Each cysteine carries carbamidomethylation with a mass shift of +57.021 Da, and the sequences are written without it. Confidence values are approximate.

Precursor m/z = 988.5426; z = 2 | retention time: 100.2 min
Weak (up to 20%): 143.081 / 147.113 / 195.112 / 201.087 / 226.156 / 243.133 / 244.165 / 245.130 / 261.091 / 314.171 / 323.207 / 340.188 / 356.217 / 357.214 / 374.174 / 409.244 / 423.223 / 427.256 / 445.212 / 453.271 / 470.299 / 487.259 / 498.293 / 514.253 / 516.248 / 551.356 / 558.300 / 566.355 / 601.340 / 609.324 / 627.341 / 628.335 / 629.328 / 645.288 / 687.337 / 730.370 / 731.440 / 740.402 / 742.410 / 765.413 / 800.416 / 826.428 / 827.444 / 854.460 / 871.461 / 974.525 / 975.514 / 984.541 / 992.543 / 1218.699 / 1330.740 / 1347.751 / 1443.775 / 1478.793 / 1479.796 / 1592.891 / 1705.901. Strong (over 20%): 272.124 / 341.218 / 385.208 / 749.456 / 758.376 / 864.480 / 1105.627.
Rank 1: AAELLMELLQDPTPLPPK (prob. 99%)
PTMs: none; Formula: C90H150N20O27S; Backbone bonds with an ion: 14 of 17; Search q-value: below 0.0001; Protein's organism: Sordaria macrospora; Observed mass: 1975.071 Da; Residues whose order the peaks leave open: P12-T13, P14-L15
Peak assignments: 143.081 b2, 147.113 y1, 195.112 internal PP, 201.087 internal AE, 226.156 y2-H2O, 243.133 internal EL, 244.165 y2, 245.130 internal LM, 261.091 internal ME, 272.124 b3, 314.171 internal AEL, 323.207 y3-H2O, 341.218 y3, 356.217 internal ELL, 357.214 a4, 374.174 internal LME, 385.208 b4, 409.244 internal PTPL, 427.256 internal AELL, 470.299 a5, 487.259 internal ELLM, 498.293 b5, 551.356 y5, 601.340 y11-NH3++, 629.328 b6, 731.440 y7-H2O, 749.456 y7, 758.376 b7, 864.480 y8, 871.461 b8, 974.525 y9-H2O, 975.514 y9-NH3, 984.541 b9, 992.543 y9, 1105.627 y10, 1218.699 y11, 1330.740 y12-NH3, 1347.751 y12, 1478.793 y13, 1479.796 y13 13C

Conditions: Organism: Sordaria macrospora. Experimental condition: strain: R19027 (wild type); genotype: wild type; genome: PRJNA391581; material: mycelium; time: 7 days; medium: BMM liquid medium; method: trypsin digestion, pH 8. The peptides result from digestion with trypsin.